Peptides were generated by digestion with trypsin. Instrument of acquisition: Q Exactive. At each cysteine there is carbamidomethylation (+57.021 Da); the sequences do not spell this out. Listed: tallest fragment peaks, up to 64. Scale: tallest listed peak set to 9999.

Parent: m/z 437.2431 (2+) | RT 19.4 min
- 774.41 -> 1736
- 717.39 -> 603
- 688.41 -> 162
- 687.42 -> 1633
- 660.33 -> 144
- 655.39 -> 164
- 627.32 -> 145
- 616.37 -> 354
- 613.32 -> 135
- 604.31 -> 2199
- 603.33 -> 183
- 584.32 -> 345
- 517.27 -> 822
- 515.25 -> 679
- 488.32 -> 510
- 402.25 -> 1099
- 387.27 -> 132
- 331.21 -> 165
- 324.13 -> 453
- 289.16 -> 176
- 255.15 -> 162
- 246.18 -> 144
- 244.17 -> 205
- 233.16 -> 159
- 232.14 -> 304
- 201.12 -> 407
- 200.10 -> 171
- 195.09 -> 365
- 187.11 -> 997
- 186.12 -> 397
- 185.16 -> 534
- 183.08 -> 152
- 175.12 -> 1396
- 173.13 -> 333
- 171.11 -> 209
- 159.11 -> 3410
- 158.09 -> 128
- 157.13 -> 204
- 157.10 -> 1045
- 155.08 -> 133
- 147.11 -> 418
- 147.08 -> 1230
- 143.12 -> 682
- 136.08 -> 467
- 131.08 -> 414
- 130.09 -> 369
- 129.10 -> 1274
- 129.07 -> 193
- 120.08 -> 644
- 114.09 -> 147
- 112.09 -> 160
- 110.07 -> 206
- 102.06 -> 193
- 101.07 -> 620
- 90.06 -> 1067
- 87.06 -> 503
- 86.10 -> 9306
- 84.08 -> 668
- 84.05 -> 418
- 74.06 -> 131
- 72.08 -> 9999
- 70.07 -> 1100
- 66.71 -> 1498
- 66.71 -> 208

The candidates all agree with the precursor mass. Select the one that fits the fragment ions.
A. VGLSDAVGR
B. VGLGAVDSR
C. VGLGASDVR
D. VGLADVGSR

A. The b and y ions that match come to 9 for A, 5 for B, 5 for C and 5 for D.

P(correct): 99%
Assignments: V immonium at 72.08, L/I immonium at 86.10, R-NH3 immonium at 112.09, a2+ at 129.10, internal-GL-CO at 143.12, b2+ at 157.10, y1-NH3+ at 158.09, internal-GL at 171.11, internal-LS-CO at 173.13, y1+ at 175.12, internal-LS at 201.12, y2+ at 232.14, y3+ at 331.21, y4+ at 402.25, y5+ at 517.27, y6+ at 604.31, y7+ at 717.39, y8+ at 774.41